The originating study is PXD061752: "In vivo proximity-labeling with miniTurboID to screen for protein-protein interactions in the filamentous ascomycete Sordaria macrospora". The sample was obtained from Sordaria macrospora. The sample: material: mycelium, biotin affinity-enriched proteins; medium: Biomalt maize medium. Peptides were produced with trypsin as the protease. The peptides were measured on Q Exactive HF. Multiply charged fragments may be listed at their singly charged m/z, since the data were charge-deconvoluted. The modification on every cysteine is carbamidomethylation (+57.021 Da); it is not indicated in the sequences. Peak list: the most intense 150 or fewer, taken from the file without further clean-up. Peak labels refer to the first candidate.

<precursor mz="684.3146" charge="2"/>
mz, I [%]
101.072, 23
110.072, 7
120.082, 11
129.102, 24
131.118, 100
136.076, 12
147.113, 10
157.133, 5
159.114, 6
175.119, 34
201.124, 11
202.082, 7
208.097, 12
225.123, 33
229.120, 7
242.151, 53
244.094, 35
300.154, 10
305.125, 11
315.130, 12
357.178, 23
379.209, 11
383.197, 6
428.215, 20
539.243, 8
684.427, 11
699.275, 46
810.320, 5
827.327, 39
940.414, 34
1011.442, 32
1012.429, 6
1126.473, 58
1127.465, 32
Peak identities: Imm-Q 101.072, Imm-F 120.082, y1 175.119, b2-NH3 225.123, b2 242.151, int. QD 244.094, int. DAL 300.154, int. QDA 315.130, b3 357.178, y3 379.209, b4 428.215, y4 539.243, y5 699.275, y6 827.327, y7 940.414, y8 1011.442, y9 1126.473
Match: IQDALQCCGFR
Probability correct: 0.99
Other candidates: none in contention
Elemental formula: C56H90N18O18S2
Monoisotopic mass: 1366.6122 Da
Precursor mass error: +1.8 ppm
Share of listed intensity explained: 64%
Cleavages seen: 8 of 10
Source protein: Tetraspanin Tsp3 (SMACR_08170, A0A8S8ZIQ6)
Protein's organism: Sordaria macrospora